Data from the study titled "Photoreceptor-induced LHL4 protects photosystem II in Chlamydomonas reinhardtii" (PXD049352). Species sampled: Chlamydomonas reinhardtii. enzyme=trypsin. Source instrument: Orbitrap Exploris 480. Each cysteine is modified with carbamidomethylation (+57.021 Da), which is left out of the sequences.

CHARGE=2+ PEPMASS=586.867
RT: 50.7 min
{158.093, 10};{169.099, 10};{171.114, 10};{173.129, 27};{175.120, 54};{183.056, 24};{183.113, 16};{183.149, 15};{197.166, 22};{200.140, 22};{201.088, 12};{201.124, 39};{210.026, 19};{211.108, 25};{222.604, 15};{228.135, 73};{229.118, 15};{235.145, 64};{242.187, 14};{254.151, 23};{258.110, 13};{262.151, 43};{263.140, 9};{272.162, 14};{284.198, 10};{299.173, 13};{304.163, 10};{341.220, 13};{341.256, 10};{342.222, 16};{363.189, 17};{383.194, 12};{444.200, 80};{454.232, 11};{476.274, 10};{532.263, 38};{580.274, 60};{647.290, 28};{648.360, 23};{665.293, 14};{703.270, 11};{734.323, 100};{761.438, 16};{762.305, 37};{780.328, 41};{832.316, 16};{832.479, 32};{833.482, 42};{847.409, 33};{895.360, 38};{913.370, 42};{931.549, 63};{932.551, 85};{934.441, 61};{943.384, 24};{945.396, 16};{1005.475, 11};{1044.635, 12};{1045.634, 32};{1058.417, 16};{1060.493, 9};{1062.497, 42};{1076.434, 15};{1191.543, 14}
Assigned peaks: 363.189 [y3] | 476.274 [y4] | 648.360 [y6] | 761.438 [y7] | 832.479 [y8] | 931.549 [y9] | 1044.635 [y10] | 242.187 [b2] | 341.256 [b3]
Proposed sequence: KIVAITALSEK - very likely
Elemental formula: C53H97N13O16; Calculated mass: 1171.7176 Da; From protein: Cytochrome f (petA, P23577); Observed mass: 1171.719 Da; Residues whose order the peaks leave open: T6-A7, S9-K11